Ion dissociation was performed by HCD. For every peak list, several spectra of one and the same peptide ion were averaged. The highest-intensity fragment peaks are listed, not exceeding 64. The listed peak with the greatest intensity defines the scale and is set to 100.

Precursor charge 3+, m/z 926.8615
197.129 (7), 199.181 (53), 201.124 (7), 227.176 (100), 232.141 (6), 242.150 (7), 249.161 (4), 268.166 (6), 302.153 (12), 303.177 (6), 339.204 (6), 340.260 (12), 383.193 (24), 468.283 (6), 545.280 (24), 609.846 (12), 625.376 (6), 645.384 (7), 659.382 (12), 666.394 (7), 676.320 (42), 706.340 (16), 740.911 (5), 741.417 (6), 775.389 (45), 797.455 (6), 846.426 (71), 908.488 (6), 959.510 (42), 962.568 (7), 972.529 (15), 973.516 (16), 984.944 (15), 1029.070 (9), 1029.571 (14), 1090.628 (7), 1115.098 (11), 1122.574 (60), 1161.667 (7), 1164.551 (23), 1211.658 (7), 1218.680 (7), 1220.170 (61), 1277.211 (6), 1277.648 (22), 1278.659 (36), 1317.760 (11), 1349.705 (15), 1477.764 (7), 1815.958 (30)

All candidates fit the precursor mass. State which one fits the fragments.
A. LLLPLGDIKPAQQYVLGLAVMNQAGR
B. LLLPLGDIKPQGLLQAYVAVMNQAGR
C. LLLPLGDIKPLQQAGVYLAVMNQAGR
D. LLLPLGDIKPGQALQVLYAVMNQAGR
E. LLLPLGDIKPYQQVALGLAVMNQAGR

C = LLLPLGDIKPLQQAGVYLAVMNQAGR.

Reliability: 99%
Fragment ions: 232.141 (y2), 303.177 (y3), 545.280 (y5), 676.320 (y6), 775.389 (y7), 846.426 (y8), 959.510 (y9), 1122.574 (y10), 1278.659 (y12), 1349.705 (y13), 1477.764 (y14), 1815.958 (y17), 908.488 (y17++), 972.529 (y18++), 1029.070 (y19++), 1115.098 (y21++), 1220.170 (y23++), 227.176 (b2), 340.260 (b3), 1211.658 (y23-NH3++), 199.181 (a2), 242.150 (int(LQ)), 268.166 (int(PLG)), 302.153 (int(AVM)), 339.204 (int(PLQ)), 383.193 (int(PLGD)), 1029.571 (y19++ 13C)